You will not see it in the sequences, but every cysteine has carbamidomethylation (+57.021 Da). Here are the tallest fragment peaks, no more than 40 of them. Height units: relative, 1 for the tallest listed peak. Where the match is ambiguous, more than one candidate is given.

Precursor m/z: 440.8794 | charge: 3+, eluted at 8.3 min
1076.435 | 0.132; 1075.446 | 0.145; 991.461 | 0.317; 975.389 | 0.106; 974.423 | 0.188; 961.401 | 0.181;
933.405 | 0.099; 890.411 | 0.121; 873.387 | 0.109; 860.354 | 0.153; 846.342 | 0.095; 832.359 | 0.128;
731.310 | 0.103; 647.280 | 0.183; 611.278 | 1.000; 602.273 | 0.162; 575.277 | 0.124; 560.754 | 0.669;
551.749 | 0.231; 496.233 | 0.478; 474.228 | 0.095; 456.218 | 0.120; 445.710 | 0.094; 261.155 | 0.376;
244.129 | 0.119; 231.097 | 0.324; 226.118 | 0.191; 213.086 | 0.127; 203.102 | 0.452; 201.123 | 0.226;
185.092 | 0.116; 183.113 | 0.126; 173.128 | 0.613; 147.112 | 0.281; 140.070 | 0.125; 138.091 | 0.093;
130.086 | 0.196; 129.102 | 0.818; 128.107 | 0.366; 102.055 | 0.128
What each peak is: y1 +K (147.112) | y2 +N (261.155) | y5 +PCE (647.280) | y7 +SR (890.411) | y7 2+ (445.710) | y8 +T (991.461) | y8 2+ (496.233) | y9 2+ +E (560.754) | y10 2+ +T (611.278) | b2 +VT (201.123) | y1-H2O (129.102) | y1-NH3 (130.086) | y2-NH3 (244.129) | y7-NH3 (873.387) | y9-H2O 2+ (551.749) | y10-H2O 2+ (602.273) | b2-H2O (183.113) | a2 (173.128) | internal TE-CO (203.102) | internal TE-H2O (213.086) | internal TE (231.097) | internal ETSR (474.228) | E immonium (102.055)
Interpretation: VTETSRPCENK (high)
PTMs: only the fixed ones
Formula: C52H89N17O21S
Matched intensity: 75%
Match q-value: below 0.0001
From protein: Hornerin-like (LOC116306447, A0A6P8J2T0)
Location: 175-185

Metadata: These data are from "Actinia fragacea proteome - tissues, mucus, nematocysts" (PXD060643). The sample was taken from Actinia fragacea. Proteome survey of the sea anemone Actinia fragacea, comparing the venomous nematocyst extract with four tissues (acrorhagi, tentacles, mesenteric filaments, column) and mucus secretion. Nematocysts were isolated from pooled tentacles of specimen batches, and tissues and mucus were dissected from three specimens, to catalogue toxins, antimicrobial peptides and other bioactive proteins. Recorded for this sample: material: nematocysts; extract: SDT buffer protein extract, trypsin digest. Digestion of the proteins employed trypsin. The spectra were recorded on Q Exactive HF.